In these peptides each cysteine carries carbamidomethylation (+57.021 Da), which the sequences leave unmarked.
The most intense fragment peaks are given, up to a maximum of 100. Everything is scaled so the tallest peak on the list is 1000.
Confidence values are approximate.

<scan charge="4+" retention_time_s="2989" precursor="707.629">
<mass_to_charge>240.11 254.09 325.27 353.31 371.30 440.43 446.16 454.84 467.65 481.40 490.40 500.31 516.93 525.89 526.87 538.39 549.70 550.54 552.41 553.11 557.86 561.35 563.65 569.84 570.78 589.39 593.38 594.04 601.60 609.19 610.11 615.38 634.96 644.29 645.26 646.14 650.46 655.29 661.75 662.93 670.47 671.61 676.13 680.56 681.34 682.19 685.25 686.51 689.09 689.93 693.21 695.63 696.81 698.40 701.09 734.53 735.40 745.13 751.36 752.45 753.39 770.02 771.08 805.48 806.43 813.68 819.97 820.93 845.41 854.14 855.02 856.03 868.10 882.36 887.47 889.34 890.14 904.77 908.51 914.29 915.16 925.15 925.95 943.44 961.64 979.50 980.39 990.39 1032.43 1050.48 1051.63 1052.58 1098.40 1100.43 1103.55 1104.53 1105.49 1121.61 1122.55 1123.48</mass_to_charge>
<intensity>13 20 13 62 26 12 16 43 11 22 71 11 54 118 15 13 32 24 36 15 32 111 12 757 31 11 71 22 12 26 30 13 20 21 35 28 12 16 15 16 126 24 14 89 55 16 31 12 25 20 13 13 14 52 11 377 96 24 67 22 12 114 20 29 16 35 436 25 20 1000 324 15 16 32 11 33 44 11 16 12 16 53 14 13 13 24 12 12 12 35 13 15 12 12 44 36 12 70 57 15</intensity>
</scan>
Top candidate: LASVPSGGPAAAAAPAAGAPAAAPAEAKKEEK - high
Elemental formula: C123H203N35O41
Backbone bonds with an ion: 8 of 31
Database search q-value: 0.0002
From protein: Large ribosomal subunit protein P2 (A0A8W8KFA2)
Species: Magallana gigas
Observed mass: 2826.487 Da
Ion assignments: b4-H2O (353.31), b4 (371.30), b13++ (525.89), b14++ (561.35), y18+++ (569.84), y13++ (670.47), b17++ (680.56), y15++ (734.53), b19++ (745.13), y16++ (770.02), y17++ (805.48), y28+++ or b21-H2O++ (819.97), y18++ (854.14), y20++ (925.15), b12 (979.50), b12 isotope (980.39), b13 (1050.48), b13 isotope (1051.63), b14-H2O (1103.55), b14-H2O isotope (1104.53), b14 (1121.61), b14 isotope (1122.55)

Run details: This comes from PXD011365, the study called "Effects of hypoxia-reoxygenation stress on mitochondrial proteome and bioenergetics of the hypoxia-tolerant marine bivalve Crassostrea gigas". The sample was obtained from Magallana gigas. Sample conditions: material: gill mitochondria; extract: phosphoprotein-enriched mitochondrial proteins. The digestion used trypsin. The technique used to fragment the peptides was CID. The fragment scans are low resolution (about ±0.5 m/z).